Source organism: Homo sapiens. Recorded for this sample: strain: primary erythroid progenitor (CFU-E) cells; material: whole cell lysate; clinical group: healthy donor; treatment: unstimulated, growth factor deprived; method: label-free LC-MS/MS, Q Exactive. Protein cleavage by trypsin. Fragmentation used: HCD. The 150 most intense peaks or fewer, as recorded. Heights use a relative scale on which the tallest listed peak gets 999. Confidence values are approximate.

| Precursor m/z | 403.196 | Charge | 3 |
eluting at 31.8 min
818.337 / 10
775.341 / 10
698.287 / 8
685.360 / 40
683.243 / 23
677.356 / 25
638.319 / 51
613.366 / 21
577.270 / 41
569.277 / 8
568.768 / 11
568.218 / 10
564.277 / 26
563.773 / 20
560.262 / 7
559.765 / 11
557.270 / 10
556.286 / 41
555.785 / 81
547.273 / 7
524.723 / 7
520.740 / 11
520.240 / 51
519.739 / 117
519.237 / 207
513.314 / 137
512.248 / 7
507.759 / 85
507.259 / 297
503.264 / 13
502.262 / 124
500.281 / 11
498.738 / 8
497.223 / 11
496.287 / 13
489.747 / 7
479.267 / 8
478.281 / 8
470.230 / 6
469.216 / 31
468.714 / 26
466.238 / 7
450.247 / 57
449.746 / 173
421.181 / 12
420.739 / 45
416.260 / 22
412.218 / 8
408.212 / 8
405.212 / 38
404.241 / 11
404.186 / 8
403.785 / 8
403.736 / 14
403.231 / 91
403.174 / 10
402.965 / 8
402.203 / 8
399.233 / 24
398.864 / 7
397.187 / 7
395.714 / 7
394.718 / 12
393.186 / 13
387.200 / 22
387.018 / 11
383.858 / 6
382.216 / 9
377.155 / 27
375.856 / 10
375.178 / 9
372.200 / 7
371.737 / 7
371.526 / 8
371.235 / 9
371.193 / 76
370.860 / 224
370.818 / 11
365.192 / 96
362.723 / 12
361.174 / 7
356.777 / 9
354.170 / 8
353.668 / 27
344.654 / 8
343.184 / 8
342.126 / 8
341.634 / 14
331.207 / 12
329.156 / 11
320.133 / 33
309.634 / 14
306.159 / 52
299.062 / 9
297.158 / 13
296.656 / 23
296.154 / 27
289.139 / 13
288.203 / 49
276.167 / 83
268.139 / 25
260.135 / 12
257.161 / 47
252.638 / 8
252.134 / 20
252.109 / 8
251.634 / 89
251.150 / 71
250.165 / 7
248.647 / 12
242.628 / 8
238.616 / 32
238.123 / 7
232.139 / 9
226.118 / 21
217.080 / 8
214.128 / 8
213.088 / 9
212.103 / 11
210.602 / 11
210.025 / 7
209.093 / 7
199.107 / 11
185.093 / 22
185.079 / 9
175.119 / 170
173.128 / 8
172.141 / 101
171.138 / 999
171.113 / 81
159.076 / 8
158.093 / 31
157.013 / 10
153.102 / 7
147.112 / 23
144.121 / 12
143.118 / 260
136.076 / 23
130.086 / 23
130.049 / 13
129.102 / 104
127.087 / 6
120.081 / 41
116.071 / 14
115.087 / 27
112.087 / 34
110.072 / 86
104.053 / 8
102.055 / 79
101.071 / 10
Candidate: AVTTEDREMR (almost certain, 99%)
Modifications: none
Theoretical neutral mass: 1206.5663 Da
Explained intensity: 22%
Protein: Signal peptide peptidase-like 2A (SPPL2A, Q8TCT8)
Residues: 200-209
Organism: Homo sapiens
Residues whose order the peaks leave open: T4-E5, R7-E8
Fragment ions: [(102.055, "imm(E)"), (104.053, "imm(M)"), (112.087, "imm(R-NH3)"), (143.118, "a2"), (144.121, "a2 13C"), (153.102, "b2-H2O"), (158.093, "y1-NH3"), (171.113, "b2"), (175.119, "y1"), (296.154, "y4++"), (306.159, "y2"), (353.668, "y5++"), (354.170, "y5++ 13C"), (468.714, "y7++"), (469.216, "y7++ 13C"), (519.237, "y8++"), (519.739, "y8++ 13C"), (520.240, "y8++ 13C2"), (520.740, "y8++ 13C3"), (559.765, "y9-H2O++"), (560.262, "y9-H2O++ 13C"), (568.768, "y9++")]
Apparently also in the isolation window: IHNPDEPETR, charge 3, m/z 403.19; its peaks: b2 251.150, y2 276.167, b3 365.192, y3 405.212, y4 502.262, b5 577.270